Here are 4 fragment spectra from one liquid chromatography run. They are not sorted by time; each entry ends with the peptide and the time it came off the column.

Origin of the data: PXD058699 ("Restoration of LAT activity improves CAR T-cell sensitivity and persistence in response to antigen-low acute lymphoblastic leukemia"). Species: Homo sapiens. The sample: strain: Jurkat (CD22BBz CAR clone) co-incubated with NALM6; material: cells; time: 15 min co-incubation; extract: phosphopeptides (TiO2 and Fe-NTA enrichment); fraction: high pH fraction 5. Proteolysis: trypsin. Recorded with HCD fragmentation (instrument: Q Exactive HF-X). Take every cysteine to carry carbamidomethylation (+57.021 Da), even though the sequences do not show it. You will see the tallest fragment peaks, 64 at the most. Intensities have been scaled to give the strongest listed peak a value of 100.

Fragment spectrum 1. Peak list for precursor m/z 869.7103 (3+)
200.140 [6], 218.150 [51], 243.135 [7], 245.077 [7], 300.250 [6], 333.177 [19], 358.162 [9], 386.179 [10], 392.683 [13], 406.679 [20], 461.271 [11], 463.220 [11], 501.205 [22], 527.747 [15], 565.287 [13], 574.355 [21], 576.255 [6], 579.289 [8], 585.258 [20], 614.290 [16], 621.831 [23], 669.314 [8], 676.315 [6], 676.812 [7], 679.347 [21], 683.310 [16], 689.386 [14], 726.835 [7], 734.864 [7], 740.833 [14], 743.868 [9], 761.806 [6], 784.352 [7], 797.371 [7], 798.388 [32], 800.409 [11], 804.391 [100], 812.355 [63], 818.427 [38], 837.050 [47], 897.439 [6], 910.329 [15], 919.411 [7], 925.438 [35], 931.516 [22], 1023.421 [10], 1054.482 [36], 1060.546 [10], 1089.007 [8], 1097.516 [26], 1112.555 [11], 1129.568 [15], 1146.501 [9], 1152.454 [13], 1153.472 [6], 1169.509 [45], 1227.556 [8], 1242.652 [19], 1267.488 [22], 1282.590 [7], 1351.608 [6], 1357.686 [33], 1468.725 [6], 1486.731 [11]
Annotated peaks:
y2	218.150
y3	333.177
y4	461.271
y5	574.355
y6	689.386
y7	818.427
y8	931.516
y9	1060.546
y10	1227.556
b3	386.179
b4	501.205
b5	614.290
b7	910.329
b8	1023.421
b9	1152.454
b10	1267.488
y2-H2O	200.140
y7-H2O	800.409
y10-H3PO4	1129.568
y10-H3PO4^2	565.287
y11-H3PO4	1242.652
y11-H3PO4^2	621.831
y12-H3PO4	1357.686
y12-H3PO4^2	679.347
y13-H3PO4	1486.731
y13-H3PO4^2	743.868
y13-NH3^2	784.352
b6-H3PO4	683.310
b7-H3PO4	812.355
b7-H3PO4^2	406.679
b8-H3PO4	925.438
b8-H3PO4^2	463.220
b9-H3PO4	1054.482
b9-H3PO4^2	527.747
b10-H3PO4	1169.509
b10-H3PO4^2	585.258
b11-H3PO4	1282.590
b19-H3PO4^2	1146.501
parent-H3PO4^3	837.050
internal EL	243.135
internal ED	245.077
internal LED	358.162
ID: RNDDIS[Phospho]ELEDLS[Phospho]ELEDLKDAK
Probability: 99%
Recorded at 110.0 min

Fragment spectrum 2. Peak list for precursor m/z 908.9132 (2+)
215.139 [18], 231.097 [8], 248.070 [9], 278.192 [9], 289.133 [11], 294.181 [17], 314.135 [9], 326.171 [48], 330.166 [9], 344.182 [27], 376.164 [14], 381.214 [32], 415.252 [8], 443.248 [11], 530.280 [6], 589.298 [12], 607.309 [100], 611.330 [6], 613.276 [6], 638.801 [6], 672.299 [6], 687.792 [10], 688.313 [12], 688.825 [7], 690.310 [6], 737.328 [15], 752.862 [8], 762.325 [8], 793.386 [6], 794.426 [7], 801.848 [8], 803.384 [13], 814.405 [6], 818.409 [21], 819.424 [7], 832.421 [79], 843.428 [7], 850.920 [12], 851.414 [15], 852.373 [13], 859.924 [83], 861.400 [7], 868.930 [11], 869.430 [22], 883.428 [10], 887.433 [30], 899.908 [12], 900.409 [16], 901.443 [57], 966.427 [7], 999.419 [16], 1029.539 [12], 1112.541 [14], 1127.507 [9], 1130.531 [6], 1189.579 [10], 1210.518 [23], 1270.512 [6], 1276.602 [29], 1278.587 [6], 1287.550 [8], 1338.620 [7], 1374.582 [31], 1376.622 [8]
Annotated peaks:
y2	294.181
y3	381.214
y5	607.309
y7	832.421
y8	999.419
y9	1127.507
y10	1287.550
y11	1374.582
y11^2	687.792
y12^2	737.328
y13^2	801.848
y14^2	852.373
b2	215.139
b3	344.182
b4	443.248
b5	530.280
b6	690.310
b7	818.409
b10	1210.518
b13^2	762.325
y5-H2O	589.298
y7-H2O	814.405
y8-H3PO4	901.443
y9-H3PO4	1029.539
y10-H3PO4	1189.579
y10-NH3	1270.512
y11-H3PO4	1276.602
y11-H3PO4^2	638.801
y13-H3PO4^2	752.862
y14-H3PO4^2	803.384
b3-H2O	326.171
b6-H2O	672.299
b8-H3PO4	887.433
b10-H3PO4	1112.541
parent-H3PO4^2	859.924
parent-H2O^2	899.908
internal TE	231.097
internal SC	248.070
internal CK	289.133
internal PES	314.135
internal TEV	330.166
internal SCK	376.164
parent-H2O^2 13C	900.409
ID: ITEVSCKS[Phospho]PQPESFK
Probability: 99%
Recorded at 44.5 min

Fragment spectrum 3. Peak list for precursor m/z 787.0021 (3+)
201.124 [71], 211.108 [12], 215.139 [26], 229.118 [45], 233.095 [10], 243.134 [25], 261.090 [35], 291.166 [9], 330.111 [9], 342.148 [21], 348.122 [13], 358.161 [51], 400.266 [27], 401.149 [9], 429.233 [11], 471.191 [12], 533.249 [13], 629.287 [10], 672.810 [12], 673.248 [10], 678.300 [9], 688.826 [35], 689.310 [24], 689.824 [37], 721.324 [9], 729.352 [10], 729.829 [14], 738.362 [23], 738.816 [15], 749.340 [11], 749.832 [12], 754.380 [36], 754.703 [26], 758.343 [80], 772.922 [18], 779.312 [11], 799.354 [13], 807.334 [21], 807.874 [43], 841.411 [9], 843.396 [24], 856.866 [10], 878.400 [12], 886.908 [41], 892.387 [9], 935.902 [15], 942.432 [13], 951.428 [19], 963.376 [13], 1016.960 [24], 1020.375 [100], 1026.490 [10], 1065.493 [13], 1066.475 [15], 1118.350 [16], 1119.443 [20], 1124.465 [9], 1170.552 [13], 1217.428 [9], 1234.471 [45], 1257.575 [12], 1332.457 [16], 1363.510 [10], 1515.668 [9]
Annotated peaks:
y3	400.266
y9	1124.465
y15^2	807.334
y16^2	856.866
y17^2	892.387
y18^2	935.902
b2	229.118
y5-H2O	678.300
y7-H3PO4	841.411
y9-H3PO4	1026.490
y11-H3PO4	1170.552
y12-H3PO4	1257.575
y12-H3PO4^2	629.287
y13-H3PO4^2	672.810
y14-H3PO4^2	729.829
y15-H3PO4	1515.668
y15-H3PO4^2	758.343
y16-H3PO4^2	807.874
y17-H3PO4^2	843.396
y18-H3PO4^2	886.908
y19-H3PO4^2	951.428
y20-H3PO4^2	1016.960
y21-H3PO4^2	1066.475
b2-H2O	211.108
b3-H2O	342.148
b4-H2O	471.191
a2	201.124
internal ME-CO	233.095
internal ME	261.090
internal MES-H2O	330.111
internal MES	348.122
ID: EVMESAVGNSSGSGQNEES[Phospho]PRK
Probability: 99%
Recorded at 30.2 min

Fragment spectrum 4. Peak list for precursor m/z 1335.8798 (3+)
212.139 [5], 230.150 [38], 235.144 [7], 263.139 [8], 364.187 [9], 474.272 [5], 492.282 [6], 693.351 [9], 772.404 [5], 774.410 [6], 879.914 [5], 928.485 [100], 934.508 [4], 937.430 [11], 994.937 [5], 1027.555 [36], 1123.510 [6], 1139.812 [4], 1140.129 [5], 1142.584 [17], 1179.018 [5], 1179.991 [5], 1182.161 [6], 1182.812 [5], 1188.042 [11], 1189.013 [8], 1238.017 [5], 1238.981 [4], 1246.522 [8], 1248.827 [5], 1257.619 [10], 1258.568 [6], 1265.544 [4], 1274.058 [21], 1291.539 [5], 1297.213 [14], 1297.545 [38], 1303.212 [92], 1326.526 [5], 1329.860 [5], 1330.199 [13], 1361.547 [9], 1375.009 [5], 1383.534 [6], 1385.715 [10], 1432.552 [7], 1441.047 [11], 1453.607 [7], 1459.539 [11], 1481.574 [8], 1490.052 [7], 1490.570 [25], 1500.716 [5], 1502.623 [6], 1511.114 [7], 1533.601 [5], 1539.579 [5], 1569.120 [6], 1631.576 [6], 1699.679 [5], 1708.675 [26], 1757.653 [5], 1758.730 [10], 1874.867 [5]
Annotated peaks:
y8	774.410
y10	928.485
y11	1027.555
y12	1142.584
y13	1257.619
y14	1385.715
y14^2	693.351
y15	1500.716
y17^2	879.914
y18^2	937.430
y19^2	994.937
y21^2	1123.510
y22^2	1188.042
y24^2	1274.058
y27^2	1453.607
y28^2	1511.114
y32^2	1757.653
b2	263.139
b3	364.187
b4	492.282
b12	1459.539
b14	1631.576
b23^2	1375.009
b24^2	1432.552
b25^2	1490.052
b26^2	1539.579
b30^2	1708.675
y22-H2O^2	1179.018
y24-NH3^2	1265.544
y28-NH3^2	1502.623
b4-H2O	474.272
b7-H3PO4	772.404
b11-H3PO4	1246.522
b12-H3PO4	1361.547
b14-H3PO4	1533.601
b24-H3PO4^2	1383.534
b25-H3PO4^2	1441.047
b26-H3PO4^2	1490.570
b30-H2O^2	1699.679
a2	235.144
parent-H3PO4^3	1303.212
parent-H2O^3	1329.860
parent-NH3^3	1330.199
internal TK-H2O	212.139
internal TK	230.150
ID: YVTKPNS[Phospho]DDEDDGDEKEDDEEDKDDVPGPSTGGSLR
Probability: 98%
Recorded at 49.0 min